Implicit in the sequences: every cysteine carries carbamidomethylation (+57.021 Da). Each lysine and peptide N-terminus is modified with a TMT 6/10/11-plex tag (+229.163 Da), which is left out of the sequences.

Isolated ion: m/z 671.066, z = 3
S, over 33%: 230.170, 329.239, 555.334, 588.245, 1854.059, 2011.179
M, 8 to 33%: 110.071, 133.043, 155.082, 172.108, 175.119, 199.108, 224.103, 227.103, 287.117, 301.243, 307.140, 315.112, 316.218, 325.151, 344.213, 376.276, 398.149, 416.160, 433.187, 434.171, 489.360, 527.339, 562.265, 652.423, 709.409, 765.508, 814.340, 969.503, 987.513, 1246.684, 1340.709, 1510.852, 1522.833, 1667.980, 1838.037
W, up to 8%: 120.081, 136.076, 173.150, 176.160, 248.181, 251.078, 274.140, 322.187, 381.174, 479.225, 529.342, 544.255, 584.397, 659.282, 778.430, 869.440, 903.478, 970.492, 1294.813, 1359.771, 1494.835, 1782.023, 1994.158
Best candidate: NPFEKGDLYIK - firm
Modified residues: only the fixed ones; Elemental formula: C86[13C]12H154N17[15N]3O24; Theoretical neutral mass: 2010.1758 Da; Share of listed intensity explained: 33%; Bonds covered: 6 of 10; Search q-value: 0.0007; Protein: DnaJ homolog subfamily A member 2 (DNAJA2, O60884); Observed mass: 2010.176 Da; Order taken from the database: P2-E4, K5-D7
Peak identities: 2011.179 parent; 230.170 intact tag; 1246.684 b7; 1667.980 y10; 344.213 b1; 376.276 y1; 765.508 y4; 489.360 y2; 316.218 a1; 1522.833 b9; 652.423 y3; 136.076 immonium Y; 120.081 immonium F; 1294.813 y7; 1359.771 b8; 1494.835 a9

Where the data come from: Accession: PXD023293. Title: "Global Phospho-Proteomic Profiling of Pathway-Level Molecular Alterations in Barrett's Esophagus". Sample species: Homo sapiens. Recorded for this sample: material: esophageal biopsy; multiplexed: Barrett's esophagus, paired adjacent normal and non-Barrett's control biopsies. Peptides were produced with trypsin as the protease. Spectra were acquired on Q Exactive HF-X. Fragment m/z values are singly charged equivalents where a charge could be assigned, and as recorded otherwise.